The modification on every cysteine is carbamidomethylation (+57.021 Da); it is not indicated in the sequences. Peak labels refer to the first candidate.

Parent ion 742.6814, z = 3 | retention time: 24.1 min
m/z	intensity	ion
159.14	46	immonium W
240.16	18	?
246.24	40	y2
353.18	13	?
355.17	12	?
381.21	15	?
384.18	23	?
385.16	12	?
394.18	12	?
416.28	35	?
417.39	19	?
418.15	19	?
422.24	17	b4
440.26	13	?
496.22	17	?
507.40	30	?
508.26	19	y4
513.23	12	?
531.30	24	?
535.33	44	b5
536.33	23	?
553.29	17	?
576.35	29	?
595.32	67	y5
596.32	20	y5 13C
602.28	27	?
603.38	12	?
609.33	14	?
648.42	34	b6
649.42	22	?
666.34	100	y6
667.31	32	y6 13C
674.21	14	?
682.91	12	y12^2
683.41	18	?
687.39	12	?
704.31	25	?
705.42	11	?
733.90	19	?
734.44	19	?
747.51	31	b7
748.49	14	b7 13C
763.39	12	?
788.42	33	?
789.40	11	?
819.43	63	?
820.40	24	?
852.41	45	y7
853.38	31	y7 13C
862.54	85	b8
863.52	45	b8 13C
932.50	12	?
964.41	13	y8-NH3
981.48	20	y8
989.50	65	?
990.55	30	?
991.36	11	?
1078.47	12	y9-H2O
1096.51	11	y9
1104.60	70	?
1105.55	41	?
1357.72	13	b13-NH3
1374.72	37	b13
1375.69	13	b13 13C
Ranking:
  IGNHIIVDPNGDEWASM[Oxidation]DAR (very high)
PTMs: oxidation on M17
Elemental formula: C94H144N28O33S
Monoisotopic mass: 2225.0171 Da
Explained intensity: 47%
Bond coverage: 12 of 19
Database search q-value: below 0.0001
From protein: Exosome complex component Rrp42 (rrp42, A9A5D0)

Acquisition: The analysed material came from Nitrosopumilus maritimus SCM1. The sample: strain: SCM1; material: whole cells; medium: trace metal clean medium with 1 mM ammonia. Enzymatic digestion was performed using trypsin. Mass spectrometer used: Orbitrap Fusion. Fragment tolerance: 0.5 m/z.